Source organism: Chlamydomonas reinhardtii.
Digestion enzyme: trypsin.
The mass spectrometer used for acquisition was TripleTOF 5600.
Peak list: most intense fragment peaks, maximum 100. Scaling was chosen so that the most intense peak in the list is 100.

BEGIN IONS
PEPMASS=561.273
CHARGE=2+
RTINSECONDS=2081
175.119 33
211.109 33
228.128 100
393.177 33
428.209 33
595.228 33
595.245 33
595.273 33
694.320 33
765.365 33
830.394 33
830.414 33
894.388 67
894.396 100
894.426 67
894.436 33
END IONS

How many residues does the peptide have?
Residue count: 10.

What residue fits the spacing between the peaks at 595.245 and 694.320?
Between the peaks lies a gap of 99.075, matching valine (V), for which the residue mass is 99.068.

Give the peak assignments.
175.119: y1 +R, 595.245: y5, 694.320: y6 +V, 765.365: y7 +A, 894.396: y8 +E, 428.209: b4, 830.394: y8-CH4SO, 211.109: b2-NH3

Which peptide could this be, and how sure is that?
VQEAVSDM[+15.9949]AR
Probability: 0.99

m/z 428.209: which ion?
Peak at m/z 428.209, assigned b4: the first 4 residues (VQEA), charge 1+.

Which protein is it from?
Nucleolar protein 56 (CHLRE_12g525200v5, A0A2K3D4E7), residues 31 to 40.

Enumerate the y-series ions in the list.
y1, y5, y6, y7 and y8.

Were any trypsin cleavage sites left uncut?
No missed sites.